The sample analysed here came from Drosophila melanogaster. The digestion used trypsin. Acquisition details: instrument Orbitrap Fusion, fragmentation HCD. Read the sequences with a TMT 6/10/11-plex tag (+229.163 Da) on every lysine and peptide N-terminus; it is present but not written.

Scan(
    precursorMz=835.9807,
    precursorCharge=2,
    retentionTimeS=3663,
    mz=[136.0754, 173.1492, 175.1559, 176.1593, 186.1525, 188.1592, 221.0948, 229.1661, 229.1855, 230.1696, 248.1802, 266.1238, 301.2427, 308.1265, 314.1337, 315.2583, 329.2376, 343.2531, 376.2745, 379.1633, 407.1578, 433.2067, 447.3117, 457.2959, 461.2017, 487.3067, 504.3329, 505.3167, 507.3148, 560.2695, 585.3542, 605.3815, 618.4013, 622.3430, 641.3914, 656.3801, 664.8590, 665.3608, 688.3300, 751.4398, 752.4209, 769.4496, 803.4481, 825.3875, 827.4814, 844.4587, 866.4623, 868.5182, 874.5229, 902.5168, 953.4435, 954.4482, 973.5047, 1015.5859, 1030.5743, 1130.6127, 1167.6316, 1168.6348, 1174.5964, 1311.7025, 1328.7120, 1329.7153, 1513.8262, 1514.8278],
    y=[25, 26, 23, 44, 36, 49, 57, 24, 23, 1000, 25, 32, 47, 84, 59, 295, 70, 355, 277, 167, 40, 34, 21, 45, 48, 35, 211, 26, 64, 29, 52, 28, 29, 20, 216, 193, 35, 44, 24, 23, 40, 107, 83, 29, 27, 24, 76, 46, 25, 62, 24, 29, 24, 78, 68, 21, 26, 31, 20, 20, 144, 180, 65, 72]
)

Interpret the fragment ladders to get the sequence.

For the precursor at m/z 835.9807 in charge state 2+, the neutral mass is 1669.947 Da.

Reading from the C-terminal end, the y series starts at water plus a proton (19.018):
y1 376.2745: +357.2567 = K(+229.16)
y2 504.3329: +128.0584 = Q
y3 641.3914: +137.0585 = H
y4 769.4496: +128.0582 = Q
y5 868.5182: +99.0686 = V
y6 1015.5859: +147.0677 = F
y7 1130.6127: +115.0268 = D
y9 1328.7120: +198.0993 = tentatively P + T, order unknown
The last y ion falls 342.24 short of MH+, which corresponds to L/I with the terminal +229.16

b ladder, starting at 1.007 for a proton, read from the N-terminus:
b1 343.2531: +342.2458 = L/I with the terminal +229.16
b(n) 656.3801: +313.1270 = an open gap
b(n) 803.4481: +147.0680 = F
b(n) 902.5168: +99.0687 = V
b(n) 1030.5743: +128.0575 = Q
b(n) 1167.6316: +137.0573 = H
Last b -> MH+ - H2O (whole peptide): 485.31 = tentatively K(+229.16) + Q, order unknown

Sequence with mass gaps: L[gap 198.0993]DFVQHQK. I and L are not distinguished.

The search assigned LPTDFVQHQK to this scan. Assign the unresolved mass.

198.0993 Da is PT, whose residues add up to 198.100.
Whole peptide: calculated 1669.956 Da, measured 1669.947.

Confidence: 99%
Peak annotations:
| m/z | ion |
|---|---|
| 376.27 | y1 |
| 504.33 | y2 |
| 641.39 | y3 |
| 769.45 | y4 |
| 868.52 | y5 |
| 1015.59 | y6 |
| 1130.61 | y7 |
| 1328.71 | y9 |
| 664.86 | y9^2 |
| 343.25 | b1 |
| 656.38 | b4 |
| 803.45 | b5 |
| 902.52 | b6 |
| 1030.57 | b7 |
| 1167.63 | b8 |
| 487.31 | y2-NH3 |
| 751.44 | y4-H2O |
| 752.42 | y4-NH3 |
| 315.26 | a1 |
| 874.52 | a6 |
| 266.12 | int(QH) |
| 314.13 | int(PTD) |
| 461.20 | int(PTDF) |
| 560.27 | int(PTDFV) |
| 688.33 | int(PTDFVQ) |
| 230.17 | tag ion |
| 665.36 | y9^2 iso1 |
| 1168.63 | b8 iso1 |
| 1329.72 | y9 iso1 |